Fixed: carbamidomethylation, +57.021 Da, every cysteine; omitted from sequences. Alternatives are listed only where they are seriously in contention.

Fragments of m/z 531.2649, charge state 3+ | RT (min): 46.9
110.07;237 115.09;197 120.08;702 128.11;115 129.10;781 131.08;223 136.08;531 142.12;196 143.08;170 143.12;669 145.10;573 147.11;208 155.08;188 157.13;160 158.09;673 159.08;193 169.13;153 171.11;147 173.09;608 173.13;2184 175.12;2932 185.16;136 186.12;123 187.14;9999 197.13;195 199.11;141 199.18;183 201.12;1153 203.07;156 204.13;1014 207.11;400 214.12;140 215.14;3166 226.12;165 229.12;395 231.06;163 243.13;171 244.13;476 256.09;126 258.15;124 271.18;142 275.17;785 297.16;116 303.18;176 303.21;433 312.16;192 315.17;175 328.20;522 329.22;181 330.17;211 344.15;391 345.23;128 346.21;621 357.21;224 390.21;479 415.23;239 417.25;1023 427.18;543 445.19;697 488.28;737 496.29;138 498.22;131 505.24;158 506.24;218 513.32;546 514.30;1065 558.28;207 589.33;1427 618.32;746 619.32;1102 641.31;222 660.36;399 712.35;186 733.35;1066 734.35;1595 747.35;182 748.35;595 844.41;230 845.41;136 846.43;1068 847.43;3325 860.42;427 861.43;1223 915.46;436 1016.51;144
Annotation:
187.14  a2
215.14  b2
589.33  y7
201.12  int(LD-CO)
417.25  y5
204.13  y2
275.17  y3
129.10  y1-H2O
488.28  y6
445.19  b4
346.21  y4
173.09  int(TA)
145.10  int(TA-CO)
427.18  b4-H2O
328.20  y4-H2O
244.13  int(ATA)
915.46  y11-H2O
660.36  y8
229.12  int(LD)
344.15  int(LDD)
844.41  y10-H2O
131.08  int(SA-CO)
641.31  b6-H2O
330.17  b3
147.11  y1
558.28  b5
115.09  int(AA-CO)
197.13  b2-H2O
159.08  int(SA)
312.16  b3-H2O
155.08  int(TA-H2O)
712.35  b7-H2O
315.17  int(ATAA)
143.08  int(AA)
226.12  int(ATA-H2O)
231.06  int(DD)
203.07  int(DS)
214.12  int(AAA)
845.41  y10-NH3
258.15  y3-NH3
186.12  y2-H2O
Match: TLDDLTADSATAAAAGK
Assignment confidence: 0.99
Could also be: none
Modifications: none
Explained intensity: 53%
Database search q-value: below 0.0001
Observed mass: 1590.773 Da

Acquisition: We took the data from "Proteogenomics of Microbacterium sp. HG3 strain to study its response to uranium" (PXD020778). The biological material was derived from Microbacterium sp. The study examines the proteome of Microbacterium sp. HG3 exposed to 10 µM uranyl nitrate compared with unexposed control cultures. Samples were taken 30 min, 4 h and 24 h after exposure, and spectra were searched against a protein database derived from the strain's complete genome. Recorded for this sample: strain: HG3. Cleaved with trypsin. Instrument = Q Exactive HF.